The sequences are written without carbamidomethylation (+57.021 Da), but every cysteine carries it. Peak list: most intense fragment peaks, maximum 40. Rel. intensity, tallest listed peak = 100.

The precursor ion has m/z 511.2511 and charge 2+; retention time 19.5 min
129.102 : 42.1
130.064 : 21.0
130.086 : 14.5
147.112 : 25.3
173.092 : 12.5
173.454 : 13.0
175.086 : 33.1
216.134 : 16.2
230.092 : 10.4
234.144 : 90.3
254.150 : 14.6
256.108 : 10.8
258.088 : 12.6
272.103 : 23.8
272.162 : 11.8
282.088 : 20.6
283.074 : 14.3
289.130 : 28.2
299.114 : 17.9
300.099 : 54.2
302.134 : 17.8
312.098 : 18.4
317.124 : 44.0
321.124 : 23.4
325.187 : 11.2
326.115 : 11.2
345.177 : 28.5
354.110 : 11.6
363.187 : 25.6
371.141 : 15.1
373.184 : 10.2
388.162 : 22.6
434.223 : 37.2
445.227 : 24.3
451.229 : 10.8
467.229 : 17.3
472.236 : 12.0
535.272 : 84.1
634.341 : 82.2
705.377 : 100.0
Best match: NW[Oxidation]AVTAESK
Confidence: 75%
Other contenders: none
Observed mass: 1020.488 Da
Peaks accounted for: y1 = 147.112, y2 = 234.144, y3 = 363.187, y4 = 434.223, y5 = 535.272, y6 = 634.341, y7 = 705.377, b2 = 317.124, b3 = 388.162, y1-H2O = 129.102, y1-NH3 = 130.086, y2-H2O = 216.134, y3-H2O = 345.177, y8-H2O 2+ = 445.227, b2-H2O = 299.114, b2-NH3 = 300.099, a2 = 289.130, internal TA = 173.092, internal AVT-H2O = 254.150, internal AVT = 272.162, internal TAE = 302.134, internal W[Oxidation]AV = 373.184

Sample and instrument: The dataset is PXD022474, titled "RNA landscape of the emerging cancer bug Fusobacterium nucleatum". Organism(s): Fusobacterium nucleatum subsp. nucleatum ATCC 23726. Conditions of this sample: strain: ATCC 23726. Digestion was done with trypsin. MS2 spectra: HCD, acquired on Orbitrap Fusion.